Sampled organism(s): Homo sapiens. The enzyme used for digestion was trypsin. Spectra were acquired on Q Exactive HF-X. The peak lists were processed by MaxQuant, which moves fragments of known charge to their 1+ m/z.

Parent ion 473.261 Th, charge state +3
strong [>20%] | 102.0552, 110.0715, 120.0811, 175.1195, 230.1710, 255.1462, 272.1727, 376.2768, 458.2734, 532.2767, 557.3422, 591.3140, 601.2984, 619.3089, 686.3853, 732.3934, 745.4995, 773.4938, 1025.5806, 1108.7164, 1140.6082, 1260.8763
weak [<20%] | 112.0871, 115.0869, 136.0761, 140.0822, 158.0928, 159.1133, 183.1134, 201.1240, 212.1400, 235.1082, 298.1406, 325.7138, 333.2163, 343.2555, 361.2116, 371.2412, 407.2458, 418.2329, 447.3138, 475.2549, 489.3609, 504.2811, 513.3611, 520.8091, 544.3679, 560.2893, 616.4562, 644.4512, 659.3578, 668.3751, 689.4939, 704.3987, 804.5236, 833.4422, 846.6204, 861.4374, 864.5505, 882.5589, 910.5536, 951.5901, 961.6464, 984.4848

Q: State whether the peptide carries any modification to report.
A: Yes. Modification(s): a TMT 6/10/11-plex tag on the N-terminus.

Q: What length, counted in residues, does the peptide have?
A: 12 residues in total.

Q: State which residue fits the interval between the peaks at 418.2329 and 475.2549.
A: With a residue mass of 57.0215, glycine (G) matches the gap of 57.0220.

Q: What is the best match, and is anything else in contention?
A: [+229.1629]-MGGGSIEVSVPR
Confidence: very high
Not ruled out: -

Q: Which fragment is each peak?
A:
- 619.3089: b5+
- 230.1710: cleaved tag
- 458.2734: y4+
- 255.1462: y2-NH3+
- 591.3140: a5+
- 557.3422: y5+
- 272.1727: y2+
- 532.2767: b4+
- 686.3853: y6+
- 601.2984: b5-H2O+
- 175.1195: y1+
- 102.0552: immonium E
- 732.3934: b6+
- 704.3987: a6+
- 861.4374: b7+
- 475.2549: b3+
- 371.2412: y3+
- 668.3751: y6-H2O+
- 361.2116: b1+
- 183.1134: int SI-H2O
- 201.1240: int SI
- 418.2329: b2+
- 158.0928: y1-NH3+
- 833.4422: a7+
- 333.2163: a1+
- 504.2811: a4+
- 112.0871: immonium R-NH3